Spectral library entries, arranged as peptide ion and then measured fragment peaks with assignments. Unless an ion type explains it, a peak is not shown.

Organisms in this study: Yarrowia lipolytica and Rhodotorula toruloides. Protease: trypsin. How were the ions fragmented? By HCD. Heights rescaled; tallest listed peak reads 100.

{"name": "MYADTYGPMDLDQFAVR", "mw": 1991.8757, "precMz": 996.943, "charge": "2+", "peak_list": [[136.07, 7, "immonium Y"], [175.12, 7, "y1"], [267.11, 24, "a2"], [288.12, 6, "internal ADT"], [295.11, 18, "b2"], [350.13, 4, "internal YAD"], [366.15, 8, "b3"], [481.17, 7, "b4"], [492.29, 5, "y4"], [564.21, 5, "b5-H2O"], [582.22, 5, "b5"], [620.35, 8, "y5"], [727.28, 5, "b6-H2O"], [735.38, 6, "y6"], [848.46, 11, "y7"], [963.49, 8, "y8"], [987.93, 5, "p-H2O^2+"], [1191.58, 50, "y10"], [1248.60, 100, "y11"], [1411.66, 33, "y12"], [1512.70, 12, "y13"], [1627.74, 9, "y14"], [1698.78, 7, "y15"]]}
Certainty: very strong, 99%

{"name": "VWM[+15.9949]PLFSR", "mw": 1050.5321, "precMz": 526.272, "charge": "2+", "peak_list": [[120.08, 8, "immonium F"], [159.09, 6, "immonium W"], [175.12, 5, "y1"], [258.16, 13, "a2"], [286.15, 23, "b2"], [334.12, 4, "internal WM[+15.9949]"], [351.70, 3, "y6-CH4SO^2+"], [383.70, 11, "y6^2+"], [409.22, 4, "y3"], [433.19, 7, "b3"], [468.22, 3, "y7-NH3^2+"], [476.74, 12, "y7^2+"], [494.27, 7, "p-CH4SO^2+"], [619.36, 100, "y5"], [702.39, 10, "y6-CH4SO"], [766.39, 47, "y6"], [952.47, 4, "y7"]]}
Certainty: very strong, 99%

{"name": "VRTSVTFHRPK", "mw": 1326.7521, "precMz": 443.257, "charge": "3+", "peak_list": [[110.07, 36, "immonium H"], [120.08, 58, "b2-NH3^2+"], [129.10, 21, "y1-H2O"], [239.15, 12, "b2-NH3"], [244.17, 10, "y2"], [269.17, 52, "y4^2+"], [294.17, 17, "internal HR"], [342.70, 19, "y5^2+"], [393.22, 13, "y6^2+"], [400.27, 28, "y3"], [437.25, 51, "p-H2O^3+"], [437.58, 11, "p-NH3^3+"], [515.33, 26, "a5"], [537.33, 100, "y4"], [542.80, 13, "b9^2+"], [543.33, 65, "b5"], [626.36, 13, "b6-H2O"], [644.37, 52, "b6"], [684.39, 50, "y5"], [785.44, 28, "y6"], [791.44, 23, "b7"]]}
Certainty: very strong, 99%